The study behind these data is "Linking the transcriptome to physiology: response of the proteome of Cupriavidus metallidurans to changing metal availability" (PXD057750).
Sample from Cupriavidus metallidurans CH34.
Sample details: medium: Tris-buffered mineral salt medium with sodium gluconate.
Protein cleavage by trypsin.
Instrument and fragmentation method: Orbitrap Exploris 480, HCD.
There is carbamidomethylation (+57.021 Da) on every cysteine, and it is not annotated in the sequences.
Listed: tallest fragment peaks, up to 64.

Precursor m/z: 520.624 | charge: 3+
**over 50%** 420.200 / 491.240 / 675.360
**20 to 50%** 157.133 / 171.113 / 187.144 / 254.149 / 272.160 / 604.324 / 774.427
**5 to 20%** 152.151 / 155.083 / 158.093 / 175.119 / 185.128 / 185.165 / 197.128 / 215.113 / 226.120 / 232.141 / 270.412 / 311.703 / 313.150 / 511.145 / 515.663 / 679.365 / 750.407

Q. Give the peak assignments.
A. 175.119 -> y1 +R, 232.141 -> y2 +G, 420.200 -> y4 +GM, 491.240 -> y5 +A, 604.324 -> y6 +L, 675.360 -> y7 +A, 774.427 -> y8 +V, 171.113 -> b2 +GI, 272.160 -> b3 +T, 158.093 -> y1-NH3, 215.113 -> y2-NH3, 254.149 -> b3-H2O, 157.133 -> internal LA-CO, 185.128 -> internal LA

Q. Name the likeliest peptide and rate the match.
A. GITLASATAVALAGMGR
Conf.: 0.99

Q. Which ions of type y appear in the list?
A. y1, y2, y4, y5, y6, y7 and y8.

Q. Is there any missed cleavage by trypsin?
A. There are none.